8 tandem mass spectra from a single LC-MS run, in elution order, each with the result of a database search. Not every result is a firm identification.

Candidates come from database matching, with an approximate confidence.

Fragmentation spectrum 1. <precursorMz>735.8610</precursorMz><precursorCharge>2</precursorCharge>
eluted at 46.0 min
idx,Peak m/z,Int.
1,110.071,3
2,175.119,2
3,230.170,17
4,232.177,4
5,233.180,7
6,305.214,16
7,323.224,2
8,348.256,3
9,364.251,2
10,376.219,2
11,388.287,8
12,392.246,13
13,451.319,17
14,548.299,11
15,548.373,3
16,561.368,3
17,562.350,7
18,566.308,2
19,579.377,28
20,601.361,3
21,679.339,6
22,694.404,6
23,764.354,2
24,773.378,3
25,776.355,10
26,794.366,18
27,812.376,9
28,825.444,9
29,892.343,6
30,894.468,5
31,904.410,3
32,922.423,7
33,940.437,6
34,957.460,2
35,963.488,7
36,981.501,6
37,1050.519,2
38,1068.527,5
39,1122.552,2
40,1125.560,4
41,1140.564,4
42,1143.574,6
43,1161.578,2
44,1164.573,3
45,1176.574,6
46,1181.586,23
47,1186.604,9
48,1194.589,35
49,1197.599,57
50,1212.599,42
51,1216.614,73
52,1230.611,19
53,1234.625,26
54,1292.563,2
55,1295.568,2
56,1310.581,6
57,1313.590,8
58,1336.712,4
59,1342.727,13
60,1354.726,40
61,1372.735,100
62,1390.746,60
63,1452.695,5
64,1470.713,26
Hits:
#1 [+304.2071]-SSS[+79.9663]MDQK[+304.2071]	0.80
#2 [+304.2071]-SS[+79.9663]SMDQK[+304.2071]	0.20
Positional isomers that this scan does not fully resolve.
Peak identities under the best match: 305.21 [whole tag]; 364.25 [a1]; 392.25 [b1]; 451.32 [y1]; 548.30 [b3-H3PO4]; 561.37 [y2-H2O]; 562.35 [y2-NH3]; 579.38 [y2]; 679.34 [b4-H3PO4]; 694.40 [y3]; 794.37 [b5-H3PO4]; 825.44 [y4]; 892.34 [b5]; 894.47 [y5-H3PO4]; 922.42 [b6-H3PO4]; 981.50 [y6-H3PO4]; 1470.71 [precursor]

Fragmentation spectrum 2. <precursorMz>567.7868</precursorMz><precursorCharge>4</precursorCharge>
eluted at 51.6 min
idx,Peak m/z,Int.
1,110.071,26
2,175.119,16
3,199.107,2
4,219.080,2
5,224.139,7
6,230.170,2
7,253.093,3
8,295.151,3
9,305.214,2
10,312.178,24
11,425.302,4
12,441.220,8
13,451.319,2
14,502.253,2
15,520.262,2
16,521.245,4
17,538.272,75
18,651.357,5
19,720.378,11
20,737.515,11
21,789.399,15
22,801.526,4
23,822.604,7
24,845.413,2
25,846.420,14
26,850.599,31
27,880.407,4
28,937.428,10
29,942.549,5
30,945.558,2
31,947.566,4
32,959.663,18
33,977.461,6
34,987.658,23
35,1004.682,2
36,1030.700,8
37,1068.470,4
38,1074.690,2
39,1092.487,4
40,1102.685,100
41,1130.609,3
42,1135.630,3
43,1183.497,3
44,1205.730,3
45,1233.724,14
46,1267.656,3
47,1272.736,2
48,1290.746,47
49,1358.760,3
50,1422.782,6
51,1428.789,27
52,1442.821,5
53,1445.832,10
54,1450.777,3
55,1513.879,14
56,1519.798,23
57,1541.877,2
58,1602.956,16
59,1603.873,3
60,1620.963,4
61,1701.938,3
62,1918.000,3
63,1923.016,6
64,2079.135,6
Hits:
#1 [+304.2071]-K[+304.2071]LHDMGC[+57.0215]S[+79.9663]LPEHR	0.99
Formula: C81[13C]14H157N24[15N]4O29PS2
Peak identities: 110.07 [Imm-H]; 175.12 [y1]; 253.09 [int HD]; 295.15 [y2-NH3]; 305.21 [whole tag]; 312.18 [y2]; 441.22 [y3]; 520.26 [y4-H2O]; 521.25 [y4-NH3]; 538.27 [y4]; 651.36 [y5]; 720.38 [y6-H3PO4]; 737.52 [b1]; 822.60 [a2]; 850.60 [b2]; 880.41 [y7-H3PO4]; 937.43 [y8-H3PO4]; 959.66 [a3]; 987.66 [b3]; 1068.47 [y9-H3PO4]; 1074.69 [a4]; 1102.69 [b4]; 1183.50 [y10-H3PO4]; 1205.73 [a5]; 1233.72 [b5]; 1272.74 [b6-H2O]; 1290.75 [b6]; 1422.78 [a7]; 1450.78 [b7]; 1519.80 [b8-H3PO4]

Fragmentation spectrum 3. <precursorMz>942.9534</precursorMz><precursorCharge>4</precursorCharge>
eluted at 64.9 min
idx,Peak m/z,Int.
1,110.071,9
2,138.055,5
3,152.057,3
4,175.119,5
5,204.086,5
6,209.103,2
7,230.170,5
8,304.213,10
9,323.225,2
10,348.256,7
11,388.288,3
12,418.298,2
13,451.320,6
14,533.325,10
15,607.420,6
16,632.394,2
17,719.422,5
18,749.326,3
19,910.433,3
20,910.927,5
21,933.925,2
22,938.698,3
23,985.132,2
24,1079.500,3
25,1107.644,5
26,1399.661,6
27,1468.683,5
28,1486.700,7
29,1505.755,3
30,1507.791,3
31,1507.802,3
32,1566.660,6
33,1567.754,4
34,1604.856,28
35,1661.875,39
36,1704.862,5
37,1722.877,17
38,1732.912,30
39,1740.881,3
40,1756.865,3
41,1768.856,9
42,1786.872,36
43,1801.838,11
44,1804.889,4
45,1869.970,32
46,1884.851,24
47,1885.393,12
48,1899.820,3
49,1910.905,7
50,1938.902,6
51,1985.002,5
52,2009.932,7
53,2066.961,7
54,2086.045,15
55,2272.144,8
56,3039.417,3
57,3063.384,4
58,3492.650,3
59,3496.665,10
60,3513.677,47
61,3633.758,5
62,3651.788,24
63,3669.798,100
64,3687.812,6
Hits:
#1 [+304.2071]-LDVSHS[+79.9663]DTEESVTDHAGPPSSELQGSDK[+304.2071]R	0.75
#2 [+304.2071]-LDVSHSDT[+79.9663]EESVTDHAGPPSSELQGSDK[+304.2071]R	0.20
Positional isomers that this scan does not fully resolve.
Protein match: Ankyrin 3 (Ank3, A0ABK0M8U1)
Peak identities under the best match: 110.07 [Imm-H]; 175.12 [y1]; 209.10 [int HA]; 304.21 [y2^2+]; 418.30 [b1]; 533.33 [b2]; 607.42 [y2]; 632.39 [b3]; 719.42 [b4]; 749.33 [b10^2+]; 938.70 [precursor-NH3^4+]; 1079.50 [y27^3+]; 1107.64 [y7]; 1399.66 [b10-H3PO4]; 1486.70 [b11-H3PO4]; 1507.80 [y11]; 1566.66 [b11-H2O]; 1604.86 [y12]; 1661.88 [y13]; 1732.91 [y14]; 1801.84 [b14-H3PO4]; 1869.97 [y15]; 1899.82 [b14]; 1938.90 [b15-H3PO4]; 1985.00 [y16]; 2009.93 [b16-H3PO4]; 2066.96 [b17-H3PO4]; 2086.05 [y17]; 2272.14 [y19]; 3039.42 [y26-H3PO4]; 3496.67 [b28-H3PO4]

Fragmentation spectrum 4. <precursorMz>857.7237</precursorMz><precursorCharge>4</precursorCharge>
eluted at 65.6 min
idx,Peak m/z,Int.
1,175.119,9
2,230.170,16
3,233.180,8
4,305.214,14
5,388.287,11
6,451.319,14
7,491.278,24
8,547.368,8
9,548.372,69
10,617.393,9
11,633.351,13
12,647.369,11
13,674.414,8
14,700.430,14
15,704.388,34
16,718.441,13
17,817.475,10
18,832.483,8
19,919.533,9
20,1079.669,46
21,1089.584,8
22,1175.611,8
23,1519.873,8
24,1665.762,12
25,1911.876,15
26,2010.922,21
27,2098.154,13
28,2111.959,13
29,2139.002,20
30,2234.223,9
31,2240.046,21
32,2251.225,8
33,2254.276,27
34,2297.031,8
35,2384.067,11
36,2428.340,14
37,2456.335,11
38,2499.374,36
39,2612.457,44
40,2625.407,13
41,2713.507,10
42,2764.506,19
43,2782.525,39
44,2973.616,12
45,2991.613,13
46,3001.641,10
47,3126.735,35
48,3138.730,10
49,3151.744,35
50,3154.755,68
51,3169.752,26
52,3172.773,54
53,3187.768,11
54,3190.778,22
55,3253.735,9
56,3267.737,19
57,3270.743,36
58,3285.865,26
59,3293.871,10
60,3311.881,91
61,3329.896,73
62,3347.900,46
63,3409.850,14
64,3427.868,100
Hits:
#1 [+304.2071]-ADGVK[+304.2071]PQTNSTK[+304.2071]NSSAITS[+79.9663]PK[+304.2071]	0.85
Formula: C120[13C]28H252N31[15N]8O49P; Protein match: Calcium/calmodulin-dependent protein kinase type II subunit beta (Camk2b, P08413)
Peak identities: 305.21 [whole tag]; 451.32 [y1]; 491.28 [b2]; 548.37 [y2]; 617.39 [y3-H3PO4]; 647.37 [b4]; 718.44 [y4-H3PO4]; 1079.67 [b5]; 1519.87 [b9]; 2251.23 [y16-H3PO4]; 2254.28 [b13]; 2428.34 [b15]; 2499.37 [b16]; 2612.46 [b17]; 2713.51 [b18]; 2764.51 [y17-NH3]; 2782.53 [b19-H3PO4]; 3427.87 [precursor]

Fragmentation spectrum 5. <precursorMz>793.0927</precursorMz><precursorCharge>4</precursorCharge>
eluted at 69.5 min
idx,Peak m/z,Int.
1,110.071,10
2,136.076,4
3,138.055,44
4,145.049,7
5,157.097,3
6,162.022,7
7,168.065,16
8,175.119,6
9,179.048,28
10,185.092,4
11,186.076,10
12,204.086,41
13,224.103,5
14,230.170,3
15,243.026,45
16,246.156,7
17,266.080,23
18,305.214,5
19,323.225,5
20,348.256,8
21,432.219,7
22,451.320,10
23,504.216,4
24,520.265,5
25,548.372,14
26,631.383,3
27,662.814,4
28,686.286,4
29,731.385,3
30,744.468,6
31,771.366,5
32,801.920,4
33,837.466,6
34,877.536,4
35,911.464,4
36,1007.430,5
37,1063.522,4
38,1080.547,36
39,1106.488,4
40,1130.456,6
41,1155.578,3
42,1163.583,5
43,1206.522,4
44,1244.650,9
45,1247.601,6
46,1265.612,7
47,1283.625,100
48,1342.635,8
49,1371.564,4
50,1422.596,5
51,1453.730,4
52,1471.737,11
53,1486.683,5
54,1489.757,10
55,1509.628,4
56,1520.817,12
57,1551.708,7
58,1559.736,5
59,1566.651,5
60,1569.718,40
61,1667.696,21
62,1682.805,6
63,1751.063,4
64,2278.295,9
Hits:
#1 [+304.2071]-S[+79.9663]RTLS[+79.9663]QSSESGTLPSGPPGHTM[+15.9949]EVSC[+57.0215]	0.45
#2 [+304.2071]-SRT[+79.9663]LS[+79.9663]QSSESGTLPSGPPGHTM[+15.9949]EVSC[+57.0215]	0.45
Positional isomers that this scan does not fully resolve.
Protein match: Protein NDRG2 (Ndrg2, Q8VBU2)
Peak identities under the best match: 110.07 [Imm-H]; 179.05 [y1]; 266.08 [y2]; 305.21 [whole tag]; 520.27 [b6-H3PO4^2+]; 631.38 [b3-H3PO4]; 686.29 [y13^2+]; 744.47 [b4-H3PO4]; 911.46 [b5-H3PO4]; 1130.46 [y10]; 1206.52 [b7-H2O]; 1342.64 [b9-H3PO4]; 1371.56 [y13]; 1422.60 [b9-H2O]; 1486.68 [b11-H3PO4]; 1509.63 [b10-H2O]; 1566.65 [b11-H2O]; 1667.70 [b12-H2O]

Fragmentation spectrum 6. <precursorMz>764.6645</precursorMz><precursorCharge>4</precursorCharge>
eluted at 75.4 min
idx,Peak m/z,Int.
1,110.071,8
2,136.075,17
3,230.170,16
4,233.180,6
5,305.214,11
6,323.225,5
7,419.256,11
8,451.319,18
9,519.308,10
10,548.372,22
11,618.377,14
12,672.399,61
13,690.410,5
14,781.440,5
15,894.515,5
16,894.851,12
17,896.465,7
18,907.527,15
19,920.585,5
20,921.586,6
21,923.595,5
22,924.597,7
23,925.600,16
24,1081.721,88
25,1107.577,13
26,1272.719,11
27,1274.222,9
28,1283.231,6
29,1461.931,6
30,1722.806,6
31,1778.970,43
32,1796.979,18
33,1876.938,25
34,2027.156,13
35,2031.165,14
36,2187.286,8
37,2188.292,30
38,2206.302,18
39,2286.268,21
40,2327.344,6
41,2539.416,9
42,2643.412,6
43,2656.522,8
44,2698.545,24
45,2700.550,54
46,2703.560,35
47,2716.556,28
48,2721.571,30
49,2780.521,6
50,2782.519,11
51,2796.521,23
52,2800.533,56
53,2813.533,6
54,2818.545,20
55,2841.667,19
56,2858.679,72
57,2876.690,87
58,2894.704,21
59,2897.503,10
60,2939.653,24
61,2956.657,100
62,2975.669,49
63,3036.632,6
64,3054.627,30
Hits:
#1 [+304.2071]-NLGTPTSST[+79.9663]PRPSIT[+79.9663]PTK[+304.2071]K[+304.2071]	0.15
#2 [+304.2071]-NLGT[+79.9663]PTSSTPRPSIT[+79.9663]PTK[+304.2071]K[+304.2071]	0.15
#3 [+304.2071]-NLGTPTS[+79.9663]STPRPSIT[+79.9663]PTK[+304.2071]K[+304.2071]	0.10
#4 [+304.2071]-NLGTPTSS[+79.9663]TPRPSIT[+79.9663]PTK[+304.2071]K[+304.2071]	0.10
Positional isomers that this scan does not fully resolve.
Peak identities under the best match: 305.21 [whole tag]; 419.26 [b1]; 451.32 [y1]; 672.40 [b4-H2O]; 690.41 [b4]; 1081.72 [y4]; 1461.93 [y8-H3PO4]; 1876.94 [b15-H3PO4]; 2539.42 [y18-H3PO4]

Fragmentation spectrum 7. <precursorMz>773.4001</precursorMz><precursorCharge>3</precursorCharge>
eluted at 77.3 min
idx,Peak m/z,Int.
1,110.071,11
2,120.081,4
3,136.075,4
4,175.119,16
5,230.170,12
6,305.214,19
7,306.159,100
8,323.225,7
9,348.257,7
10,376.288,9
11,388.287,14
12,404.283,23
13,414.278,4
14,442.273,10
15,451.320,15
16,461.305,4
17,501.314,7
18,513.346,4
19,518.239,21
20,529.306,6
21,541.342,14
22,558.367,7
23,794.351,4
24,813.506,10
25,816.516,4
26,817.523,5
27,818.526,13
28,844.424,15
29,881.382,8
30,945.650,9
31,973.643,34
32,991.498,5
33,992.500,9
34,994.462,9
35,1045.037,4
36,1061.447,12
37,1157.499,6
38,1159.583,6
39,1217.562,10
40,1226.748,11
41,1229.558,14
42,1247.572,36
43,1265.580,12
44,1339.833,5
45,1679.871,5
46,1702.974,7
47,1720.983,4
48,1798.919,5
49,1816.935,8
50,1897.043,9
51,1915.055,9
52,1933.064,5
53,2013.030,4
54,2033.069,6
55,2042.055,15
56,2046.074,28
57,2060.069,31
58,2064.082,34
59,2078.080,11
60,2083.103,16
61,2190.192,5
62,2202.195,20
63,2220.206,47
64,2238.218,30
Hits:
#1 [+304.2071]-VHK[+304.2071]PSS[+79.9663]LSFEPDMR	0.70
#2 [+304.2071]-VHK[+304.2071]PS[+79.9663]SLSFEPDMR	0.30
Positional isomers that this scan does not fully resolve.
Protein match: WD repeat and FYVE domain-containing protein 3 (Wdfy3, A0A8I6A7K7)
Peak identities under the best match: 110.07 [Imm-H]; 120.08 [Imm-F]; 175.12 [y1]; 305.21 [whole tag]; 306.16 [y2]; 376.29 [a1]; 404.28 [b1]; 513.35 [a2]; 518.24 [y4]; 541.34 [b2]; 794.35 [y6]; 881.38 [y7]; 945.65 [a3]; 973.64 [b3]; 994.46 [y8]; 1226.75 [b6-H3PO4]; 1247.57 [y11-H3PO4]; 1339.83 [b7-H3PO4]; 1679.87 [y12-H3PO4]; 1702.97 [b10-H3PO4]; 1816.94 [y13-H3PO4]; 1915.06 [b12-H3PO4]; 2013.03 [b12]

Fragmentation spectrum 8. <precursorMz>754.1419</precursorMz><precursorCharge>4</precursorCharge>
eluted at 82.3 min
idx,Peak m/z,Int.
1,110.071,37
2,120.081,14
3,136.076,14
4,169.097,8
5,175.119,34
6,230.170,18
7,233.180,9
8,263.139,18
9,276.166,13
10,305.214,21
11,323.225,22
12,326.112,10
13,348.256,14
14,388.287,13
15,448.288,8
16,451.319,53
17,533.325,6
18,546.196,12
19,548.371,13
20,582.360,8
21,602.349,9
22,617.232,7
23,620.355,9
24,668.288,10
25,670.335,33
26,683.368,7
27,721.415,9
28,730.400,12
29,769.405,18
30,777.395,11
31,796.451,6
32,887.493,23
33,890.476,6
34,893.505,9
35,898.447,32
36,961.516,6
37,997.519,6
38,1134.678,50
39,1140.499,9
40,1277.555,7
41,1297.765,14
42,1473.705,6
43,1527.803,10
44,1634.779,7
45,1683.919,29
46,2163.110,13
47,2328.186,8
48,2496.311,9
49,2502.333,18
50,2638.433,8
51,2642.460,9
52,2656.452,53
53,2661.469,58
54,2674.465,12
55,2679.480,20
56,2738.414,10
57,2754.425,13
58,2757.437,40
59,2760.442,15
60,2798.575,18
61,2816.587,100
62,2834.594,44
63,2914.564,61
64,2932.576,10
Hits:
#1 [+304.2071]-GSSFLTSK[+304.2071]ES[+79.9663]S[+79.9663]PLK[+304.2071]SETR	0.40
#2 [+304.2071]-GSSFLTS[+79.9663]K[+304.2071]ESS[+79.9663]PLK[+304.2071]SETR	0.25
#3 [+304.2071]-GSSFLT[+79.9663]SK[+304.2071]ESS[+79.9663]PLK[+304.2071]SETR	0.20
Positional isomers that this scan does not fully resolve.
Protein match: DmX-like protein 1 (Dmxl1, A0A8I5ZU67)
Peak identities under the best match: 120.08 [Imm-F]; 175.12 [y1]; 276.17 [y2]; 305.21 [whole tag]; 602.35 [y8-H3PO4^2+]; 683.37 [b4]; 796.45 [b5]; 1134.68 [y7]

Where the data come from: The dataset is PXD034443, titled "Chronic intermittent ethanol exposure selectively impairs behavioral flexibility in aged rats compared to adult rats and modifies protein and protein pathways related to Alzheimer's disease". The biological source of the sample is Rattus norvegicus. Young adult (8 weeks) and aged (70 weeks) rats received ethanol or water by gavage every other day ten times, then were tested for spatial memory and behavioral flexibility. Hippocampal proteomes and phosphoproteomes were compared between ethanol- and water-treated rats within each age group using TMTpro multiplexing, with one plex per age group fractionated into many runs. The sample: material: hippocampus; time: aged (70 weeks old at start); extract: phosphopeptide enrichment; tmt mix: ethanol gavage and water gavage rats; fraction: 4. Proteolysis: trypsin. Instrument | Q Exactive HF.